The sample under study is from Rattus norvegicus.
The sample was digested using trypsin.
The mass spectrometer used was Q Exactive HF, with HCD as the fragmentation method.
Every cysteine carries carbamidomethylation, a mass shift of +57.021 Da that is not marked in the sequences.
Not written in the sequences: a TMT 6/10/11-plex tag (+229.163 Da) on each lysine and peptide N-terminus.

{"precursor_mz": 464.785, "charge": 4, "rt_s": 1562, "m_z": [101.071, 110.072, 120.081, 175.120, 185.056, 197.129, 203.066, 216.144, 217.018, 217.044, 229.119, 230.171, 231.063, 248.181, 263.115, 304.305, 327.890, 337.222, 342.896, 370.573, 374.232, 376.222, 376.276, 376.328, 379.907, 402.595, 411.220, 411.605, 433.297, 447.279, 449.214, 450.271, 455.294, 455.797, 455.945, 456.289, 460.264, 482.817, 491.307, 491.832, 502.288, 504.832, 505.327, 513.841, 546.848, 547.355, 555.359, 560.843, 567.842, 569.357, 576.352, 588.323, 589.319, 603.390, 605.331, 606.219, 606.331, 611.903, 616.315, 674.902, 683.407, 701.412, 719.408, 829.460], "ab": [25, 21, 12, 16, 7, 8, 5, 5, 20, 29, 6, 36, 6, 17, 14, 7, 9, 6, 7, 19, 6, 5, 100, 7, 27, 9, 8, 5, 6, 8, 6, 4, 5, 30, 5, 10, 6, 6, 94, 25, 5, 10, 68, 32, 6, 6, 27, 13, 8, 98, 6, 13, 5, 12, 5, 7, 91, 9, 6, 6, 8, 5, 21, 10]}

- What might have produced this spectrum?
  RRPTLGVQLDDK (confidence 99%)

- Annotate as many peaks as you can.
  376.276 [y(1)+]; 491.307 [y(2)+]; 606.331 [y(3)+]; 719.408 [y(4)+]; 502.288 [y(7)++]; 455.797 [b(6)++]; 505.327 [b(7)++]; 337.222 [b(7)+++]; 569.357 [b(8)++]; 379.907 [b(8)+++]; 683.407 [b(10)++]; 455.945 [b(10)+++]; 588.323 [y(3)-H2O+]; 701.412 [y(4)-H2O+]; 829.460 [y(5)-H2O+]; 447.279 [b(6)-NH3++]; 560.843 [b(8)-NH3++]; 674.902 [b(10)-NH3++]; 203.066 [internal DD-CO]; 229.119 [internal LD]; 231.063 [internal DD]; 101.071 [imm(Q)]; 230.171 [whole tag]

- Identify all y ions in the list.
  y1, y2, y3, y4 and y7.